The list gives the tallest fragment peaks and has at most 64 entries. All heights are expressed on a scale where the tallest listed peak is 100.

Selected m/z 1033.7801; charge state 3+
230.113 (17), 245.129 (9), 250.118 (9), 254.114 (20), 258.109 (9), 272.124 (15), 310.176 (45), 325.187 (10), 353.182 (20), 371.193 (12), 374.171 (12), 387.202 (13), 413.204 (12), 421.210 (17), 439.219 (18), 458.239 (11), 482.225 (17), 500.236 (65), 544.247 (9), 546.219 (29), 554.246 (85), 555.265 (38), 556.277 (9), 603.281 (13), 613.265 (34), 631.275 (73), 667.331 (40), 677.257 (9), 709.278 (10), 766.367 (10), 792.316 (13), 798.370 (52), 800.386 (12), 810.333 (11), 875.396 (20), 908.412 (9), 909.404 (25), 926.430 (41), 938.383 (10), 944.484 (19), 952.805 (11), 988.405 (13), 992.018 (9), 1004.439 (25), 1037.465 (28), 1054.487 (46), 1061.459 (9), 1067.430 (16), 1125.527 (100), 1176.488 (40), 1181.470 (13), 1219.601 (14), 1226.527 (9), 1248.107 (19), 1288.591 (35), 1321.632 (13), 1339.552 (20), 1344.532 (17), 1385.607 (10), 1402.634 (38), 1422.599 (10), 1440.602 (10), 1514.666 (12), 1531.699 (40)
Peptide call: SPSVEMPFEGDYTQENYAQQMIDEYK
ID confidence: near certain, 99%
Could also be: none close
Mods: none; Chemical formula: C135H195N31O49S2; Calculated monoisotopic mass: 3098.3161 Da; Share of listed intensity explained: 76%; Bond coverage: 20 of 25; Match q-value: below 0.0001; Source protein: glycerophosphodiester phosphodiesterase (Esi_0132_0008, D8LEK2); Organism: Ectocarpus siliculosus; Measured neutral mass: 3098.318 Da; Order not fixed by the main ion series: S1-S3, P7-F8, Q14-E15, Y25-K26
Fragment ions: 230.113 -> int TQ | 245.129 -> int PF | 254.114 -> b3-H2O | 258.109 -> int QE | 272.124 -> b3 | 310.176 -> y2 | 353.182 -> b4-H2O | 371.193 -> b4 | 374.171 -> int PFE | 413.204 -> int PSVE | 421.210 -> y3-H2O | 439.219 -> y3 | 482.225 -> b5-H2O | 500.236 -> b5 | 544.247 -> int PSVEM | 546.219 -> int PFEGD | 554.246 -> y4 | 603.281 -> a6 | 613.265 -> b6-H2O | 631.275 -> b6 | 667.331 -> y5 | 709.278 -> int PFEGDY | 798.370 -> y6 | 875.396 -> b8 | 908.412 -> y7-H2O | 909.404 -> y7-NH3 | 926.430 -> y7 | 1004.439 -> b9 | 1037.465 -> y8-NH3 | 1054.487 -> y8 | 1061.459 -> b10 | 1125.527 -> y9 | 1176.488 -> b11 | 1226.527 -> y20-NH3²⁺ | 1288.591 -> y10 | 1339.552 -> b12 | 1385.607 -> y11-NH3 | 1402.634 -> y11 | 1422.599 -> b13-H2O | 1440.602 -> b13

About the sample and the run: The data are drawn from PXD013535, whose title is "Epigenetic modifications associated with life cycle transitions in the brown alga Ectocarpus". Material from Ectocarpus siliculosus was analysed. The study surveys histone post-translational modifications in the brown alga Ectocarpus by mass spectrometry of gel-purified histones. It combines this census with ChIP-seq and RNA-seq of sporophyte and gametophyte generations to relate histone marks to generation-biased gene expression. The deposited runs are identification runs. Conditions of this sample: strain: Ec32; material: histones from isolated nuclei; extract: acid-extracted histones, SDS-PAGE gel band, protease digest. The peptides come from proteins digested with trypsin. Instrument: Q Exactive HF-X, HCD.